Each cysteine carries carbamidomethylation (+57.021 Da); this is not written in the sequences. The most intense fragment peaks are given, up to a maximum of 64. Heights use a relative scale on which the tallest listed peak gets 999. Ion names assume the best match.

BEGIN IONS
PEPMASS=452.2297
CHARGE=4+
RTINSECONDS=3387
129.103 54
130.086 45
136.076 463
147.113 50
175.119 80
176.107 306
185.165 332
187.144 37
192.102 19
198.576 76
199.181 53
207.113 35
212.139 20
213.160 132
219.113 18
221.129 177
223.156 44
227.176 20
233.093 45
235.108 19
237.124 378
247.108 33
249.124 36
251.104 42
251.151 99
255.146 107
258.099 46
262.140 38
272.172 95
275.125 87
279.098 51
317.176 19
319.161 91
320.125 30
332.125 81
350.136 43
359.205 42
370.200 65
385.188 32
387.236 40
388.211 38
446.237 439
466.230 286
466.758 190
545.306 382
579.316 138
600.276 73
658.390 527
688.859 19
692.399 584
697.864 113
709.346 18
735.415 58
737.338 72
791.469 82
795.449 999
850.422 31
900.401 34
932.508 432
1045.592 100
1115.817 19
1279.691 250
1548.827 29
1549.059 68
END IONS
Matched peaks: 175.119 is y1 | 272.172 is y2 | 359.205 is y3 | 446.237 is y4 | 545.306 is y5 | 658.390 is y6 | 795.449 is y7 | 932.508 is y8 | 466.758 is y8²⁺ | 1045.592 is y9 | 1279.691 is y11 | 697.864 is y12²⁺ | 249.124 is b2 | 255.146 is y2-NH3 | 688.859 is y12-H2O²⁺ | 221.129 is a2 | 207.113 is internal SF-CO | 223.156 is internal IH-CO | 235.108 is internal SF | 251.104 is internal YD-CO | 251.151 is internal IH | 275.125 is internal HH | 279.098 is internal YD | 332.125 is internal DSF-H2O | 350.136 is internal DSF | 388.211 is internal IHH | 136.076 is immonium Y
Best candidate: FTYDSFIHHLVSSPR (confident)
PTMs: none; Calculated mass: 1804.8897 Da; Cleavages seen: 12 of 14; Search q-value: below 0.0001
Probably mixed in: LVLIFGDK (2+), giving 147.113 is y1 | 213.160 is b2 | 262.140 is y2 | 319.161 is y3 | 466.230 is y4 | 579.316 is y5 | 692.399 is y6 | 791.469 is y7

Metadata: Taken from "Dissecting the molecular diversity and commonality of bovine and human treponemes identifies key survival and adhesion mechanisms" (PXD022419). The sample: organism: Treponema phagedenis; material: cell pellet. Protein cleavage by trypsin. Instrument = Q Exactive.